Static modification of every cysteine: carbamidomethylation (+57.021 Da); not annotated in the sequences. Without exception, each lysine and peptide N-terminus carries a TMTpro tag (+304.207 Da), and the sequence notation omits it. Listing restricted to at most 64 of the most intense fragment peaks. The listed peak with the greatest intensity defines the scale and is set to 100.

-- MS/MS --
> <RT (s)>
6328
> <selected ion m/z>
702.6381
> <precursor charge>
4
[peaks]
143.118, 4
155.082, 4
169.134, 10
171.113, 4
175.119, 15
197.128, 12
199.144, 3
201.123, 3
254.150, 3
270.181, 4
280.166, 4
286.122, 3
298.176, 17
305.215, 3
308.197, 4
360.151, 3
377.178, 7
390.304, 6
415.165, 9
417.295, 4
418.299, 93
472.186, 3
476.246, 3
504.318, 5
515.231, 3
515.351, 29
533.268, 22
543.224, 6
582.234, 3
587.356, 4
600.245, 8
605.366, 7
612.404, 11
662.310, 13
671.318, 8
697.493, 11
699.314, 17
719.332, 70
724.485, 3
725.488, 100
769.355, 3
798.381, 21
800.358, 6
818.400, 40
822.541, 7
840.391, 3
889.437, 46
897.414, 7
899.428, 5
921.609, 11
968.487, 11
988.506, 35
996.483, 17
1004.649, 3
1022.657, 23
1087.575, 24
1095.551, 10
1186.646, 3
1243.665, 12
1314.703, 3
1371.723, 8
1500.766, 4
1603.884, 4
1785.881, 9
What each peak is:
725.49	b4
418.30	b1
719.33	y7
889.44	y9
818.40	y8
988.51	y10
515.35	b2
1087.58	y11
1022.66	b7
533.27	y5
298.18	internal-PVT
175.12	y1
662.31	y6
1243.67	y13
197.13	internal-PV
697.49	a4
612.40	b3
921.61	b6
169.13	internal-PV-CO
1785.88	y19
415.17	internal-PGME
1371.72	y15
822.54	b5
377.18	y3
605.37	internal-PPLPVT
390.30	a1
543.22	internal-PGMEGA
504.32	internal-PPLPV
1603.88	b14-H2O
155.08	internal-PG
1500.77	y16
280.17	internal-PVT-H2O
171.11	internal-VA
143.12	internal-VA-CO
270.18	internal-VVA
308.20	internal-PPL
286.12	internal-PGM
476.25	y4
1314.70	y14
472.19	internal-PGMEG
1186.65	y12
305.22	whole tag
201.12	internal-VT
199.14	internal-VV
360.15	y3-NH3
1004.65	b7-H2O
Candidate: LPPLPVTPGMEGAGVVVAVGEGVSDR
How sure: firm
Also possible: n/a
Elemental formula: C118[13C]7H208N30[15N]2O38S
Cleavages seen: 22 of 25
Protein: Synaptic vesicle membrane protein VAT-1 homolog (Vat1, Q3MIE4)
Taxon: Rattus norvegicus
Stretches of unproven order: P8-M10, S24-D25

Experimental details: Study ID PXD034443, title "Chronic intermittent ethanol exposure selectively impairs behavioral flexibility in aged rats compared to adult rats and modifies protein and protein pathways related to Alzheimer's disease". The material is from Rattus norvegicus. Recorded for this sample: material: hippocampus; time: young adult (8 weeks old at start); tmt mix: ethanol gavage and water gavage rats; fraction: 6. Digestion was done with trypsin. Source instrument: Q Exactive HF.